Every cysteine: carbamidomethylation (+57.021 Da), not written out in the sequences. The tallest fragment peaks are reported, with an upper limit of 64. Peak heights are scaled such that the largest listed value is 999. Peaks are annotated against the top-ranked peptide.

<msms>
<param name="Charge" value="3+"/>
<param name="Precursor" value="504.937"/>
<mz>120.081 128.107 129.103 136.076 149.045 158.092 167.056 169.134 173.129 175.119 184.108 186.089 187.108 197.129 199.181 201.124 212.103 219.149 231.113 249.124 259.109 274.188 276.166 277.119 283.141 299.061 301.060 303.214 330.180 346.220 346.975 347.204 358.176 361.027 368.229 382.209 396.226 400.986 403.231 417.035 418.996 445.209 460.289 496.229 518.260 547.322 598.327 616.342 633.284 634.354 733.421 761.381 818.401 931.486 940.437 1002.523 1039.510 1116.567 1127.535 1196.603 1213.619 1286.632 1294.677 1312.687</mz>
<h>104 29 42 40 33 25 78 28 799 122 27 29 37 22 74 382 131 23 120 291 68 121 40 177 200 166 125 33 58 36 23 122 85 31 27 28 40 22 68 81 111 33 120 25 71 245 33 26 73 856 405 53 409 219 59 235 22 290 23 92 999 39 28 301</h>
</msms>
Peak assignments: 175.12 is y1 +R, 274.19 is y2 +V, 403.23 is y3 +E, 518.26 is y4 +D, 633.28 is y5 +D, 761.38 is y6 +K, 818.40 is y7 +G, 931.49 is y8 +L, 1002.52 is y9 +A, 1116.57 is y10 +N, 1213.62 is y11 +P, 1312.69 is y12 +V, 201.12 is b2 +SI, 158.09 is y1-NH3, 1196.60 is y11-NH3, 1294.68 is y12-H2O, 173.13 is a2, 169.13 is internal VP-CO, 184.11 is internal PN-CO, 186.09 is internal NA, 197.13 is internal VP, 212.10 is internal PN, 283.14 is internal PNA, 382.21 is internal VPNA, 396.23 is internal PNAL
Best match: SIVPNALGKDDEVR
Posterior probability: 0.99
Alternatives: none
Mods: none
Formula: C64H109N19O23
Matched intensity: 55%
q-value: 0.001
Precursor neutral mass: 1511.789 Da
Order not shown by the fragments: S1-I2

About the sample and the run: Sample source (organism): Enterobacter cloacae. Cleavage enzyme: trypsin. Spectra from Q Exactive Plus. Fragments with a clear isotope pattern were recalculated as singly charged ions.